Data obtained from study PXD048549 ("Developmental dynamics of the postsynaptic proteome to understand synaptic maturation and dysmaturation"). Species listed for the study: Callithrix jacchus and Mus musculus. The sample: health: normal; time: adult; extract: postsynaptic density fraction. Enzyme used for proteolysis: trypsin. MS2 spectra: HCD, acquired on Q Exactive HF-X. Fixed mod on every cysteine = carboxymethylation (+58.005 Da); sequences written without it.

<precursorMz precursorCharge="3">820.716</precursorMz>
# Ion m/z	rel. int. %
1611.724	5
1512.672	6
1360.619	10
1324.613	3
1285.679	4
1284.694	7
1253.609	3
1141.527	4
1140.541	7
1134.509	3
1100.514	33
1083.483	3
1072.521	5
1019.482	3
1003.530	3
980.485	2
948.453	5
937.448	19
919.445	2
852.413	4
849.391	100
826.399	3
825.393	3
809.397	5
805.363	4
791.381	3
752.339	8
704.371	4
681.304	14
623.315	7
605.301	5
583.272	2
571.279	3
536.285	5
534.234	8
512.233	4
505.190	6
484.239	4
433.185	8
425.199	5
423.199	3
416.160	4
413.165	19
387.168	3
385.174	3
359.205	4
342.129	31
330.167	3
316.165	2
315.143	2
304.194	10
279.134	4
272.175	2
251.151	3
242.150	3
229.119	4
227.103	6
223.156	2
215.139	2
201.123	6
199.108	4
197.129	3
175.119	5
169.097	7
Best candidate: HLGDISWQYPEDAVPAFTPCR (secure, 99%)
Chemical formula: C111H158N28O34S; Calculated monoisotopic mass: 2459.1216 Da; Explained intensity: 79%; Bond coverage: 14 of 20; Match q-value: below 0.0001; From protein: Cytochrome b-c1 complex subunit 1, mitochondrial (UQCRC1, F7IEL0); Residues: 249-269; Precursor neutral mass: 2459.126 Da; Order taken from the database: H1-L2, G3-D4, P10-A13, P19-C20
Peak assignments:
169.097,int(PA)
175.119,y1
197.129,int(VP)
199.108,int(TP)
201.123,int(IS)
223.156,a2
227.103,int(PE)
229.119,int(DI)
251.151,b2
315.143,int(WQ)
316.165,int(PAF)
342.129,int(PED)
413.165,int(PEDA)
416.160,y3-17
423.199,b4
425.199,y7(2+)
433.185,y3
505.190,int(YPED)
512.233,int(PEDAV)
534.234,y4
536.285,b5
605.301,b6-18
623.315,b6
681.304,y5
752.339,y6
791.381,b7-18
809.397,b7
849.391,y7
919.445,b8-18
937.448,b8
948.453,y8
1072.521,a9
1083.483,b9-17
1100.514,b9
1360.619,y12
1512.672,b13
1611.724,b14